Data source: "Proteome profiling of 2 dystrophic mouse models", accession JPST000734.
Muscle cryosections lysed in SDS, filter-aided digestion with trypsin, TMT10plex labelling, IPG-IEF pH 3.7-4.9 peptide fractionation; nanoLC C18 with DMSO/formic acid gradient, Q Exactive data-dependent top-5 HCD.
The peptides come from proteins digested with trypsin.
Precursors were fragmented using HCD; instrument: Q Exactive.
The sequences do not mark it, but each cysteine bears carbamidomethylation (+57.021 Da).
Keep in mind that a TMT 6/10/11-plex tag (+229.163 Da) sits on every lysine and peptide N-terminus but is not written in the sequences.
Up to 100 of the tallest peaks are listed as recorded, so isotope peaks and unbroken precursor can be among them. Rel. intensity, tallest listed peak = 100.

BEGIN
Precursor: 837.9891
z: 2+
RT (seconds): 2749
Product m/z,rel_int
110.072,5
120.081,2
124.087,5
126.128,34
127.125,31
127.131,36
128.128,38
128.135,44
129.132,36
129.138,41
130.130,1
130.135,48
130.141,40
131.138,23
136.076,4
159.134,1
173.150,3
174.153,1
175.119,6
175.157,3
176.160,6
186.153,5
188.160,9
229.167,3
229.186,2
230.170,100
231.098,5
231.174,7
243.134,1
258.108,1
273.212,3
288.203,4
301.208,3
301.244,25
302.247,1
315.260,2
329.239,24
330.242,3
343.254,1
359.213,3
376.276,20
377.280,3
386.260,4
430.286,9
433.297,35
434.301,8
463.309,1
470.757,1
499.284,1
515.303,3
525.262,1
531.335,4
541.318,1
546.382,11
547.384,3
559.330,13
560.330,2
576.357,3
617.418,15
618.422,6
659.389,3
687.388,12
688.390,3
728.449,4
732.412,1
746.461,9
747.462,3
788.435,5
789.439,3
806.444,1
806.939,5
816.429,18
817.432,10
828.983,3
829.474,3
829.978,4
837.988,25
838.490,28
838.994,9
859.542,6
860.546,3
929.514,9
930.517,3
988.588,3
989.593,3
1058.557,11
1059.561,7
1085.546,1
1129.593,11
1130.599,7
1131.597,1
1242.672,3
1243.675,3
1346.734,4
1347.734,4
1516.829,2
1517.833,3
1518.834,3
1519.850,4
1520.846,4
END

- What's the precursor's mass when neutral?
  Mass (neutral) 1673.964 Da, computed as (m/z − 1.00728) × 2.

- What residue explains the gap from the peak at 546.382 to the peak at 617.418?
  The distance between the peaks is 71.036, which fits the residue mass of alanine (A), 71.037.

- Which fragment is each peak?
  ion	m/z
y1 +K	376.276
y2 +G	433.297
y3 +I	546.382
y4 +A	617.418
y5 +E	746.461
y6 +I	859.542
y7 +E	988.588
y10 +TEQ	1346.734
b1 +V	329.239
b2 +T	430.286
b3 +E	559.330
b4 +Q	687.388
b5 +E	816.429
b6 +I	929.514
b7 +E	1058.557
b8 +A	1129.593
b9 +I	1242.672
y5-H2O	728.449
b3-H2O	541.318
a1	301.244
a3	531.335
a4	659.389
a5	788.435
p-H2O²⁺	828.983
p-NH3²⁺	829.474
p²⁺	837.988
int(TE)	231.098
int(EI)	243.134
int(EQ)	258.108
cleaved tag	230.170
tag reporter	126.128
tag reporter	127.125
tag reporter	127.131
tag reporter	128.128
tag reporter	128.135
tag reporter	129.132
tag reporter	129.138
tag reporter	130.130
tag reporter	130.135
tag reporter	130.141
tag reporter	131.138
cleaved tag iso1	231.174
a1 iso1	302.247
b1 iso1	330.242
y1 iso1	377.280
y2 iso1	434.301
y3 iso1	547.384
b3 iso1	560.330
y4 iso1	618.422
b4 iso1	688.390
y5 iso1	747.462
a5 iso1	789.439
b5 iso1	817.432
p-NH3²⁺ iso1	829.978
p²⁺ iso1	838.490
p²⁺ iso2	838.994
y6 iso1	860.546
b6 iso1	930.517
y7 iso1	989.593
b7 iso1	1059.561
b8 iso1	1130.599
b8 iso2	1131.597
b9 iso1	1243.675
y10 iso1	1347.734

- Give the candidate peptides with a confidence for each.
  VTEQEIEAIGK (99%)

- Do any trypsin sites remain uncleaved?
  None were missed.

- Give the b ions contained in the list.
  b1, b2, b3, b4, b5, b6, b7, b8 and b9.

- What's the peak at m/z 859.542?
  The signal at m/z 859.542 corresponds to y6, namely the last 6 residues (IEAIGK), charge 1+.

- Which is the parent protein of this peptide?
  Deoxyhypusine hydroxylase (Dohh, Q99LN9), residues 2 to 12.